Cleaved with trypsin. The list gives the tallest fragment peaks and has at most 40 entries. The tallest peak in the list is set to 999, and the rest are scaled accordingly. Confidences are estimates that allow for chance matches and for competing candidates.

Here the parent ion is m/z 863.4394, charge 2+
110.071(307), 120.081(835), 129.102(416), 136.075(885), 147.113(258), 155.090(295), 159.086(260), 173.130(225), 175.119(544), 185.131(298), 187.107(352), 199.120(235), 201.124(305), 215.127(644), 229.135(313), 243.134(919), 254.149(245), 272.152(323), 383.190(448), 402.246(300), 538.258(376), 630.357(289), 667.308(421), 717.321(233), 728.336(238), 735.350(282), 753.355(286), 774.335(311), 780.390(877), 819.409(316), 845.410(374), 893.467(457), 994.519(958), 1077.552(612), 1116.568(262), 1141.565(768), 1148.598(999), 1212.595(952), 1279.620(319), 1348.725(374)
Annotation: y10-CH4SO at 1148.598, y8 at 994.519, y10 at 1212.595, b2 at 243.134, y6 at 780.390, immonium F at 120.081, y9 at 1141.565, y9-CH4SO at 1077.552, y1 at 175.119, y7 at 893.467, b4-H2O at 383.190, y5 at 667.308, y4 at 538.258, internal SL at 201.124, internal SL-CO at 173.130
Proposed sequence: IEASLAM(ox)TILETFDR [confident]
Intensity explained: 54%
Bonds covered: 9 of 14
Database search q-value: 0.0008
Order taken from the database: I1-E2, A3-L5, T12-D14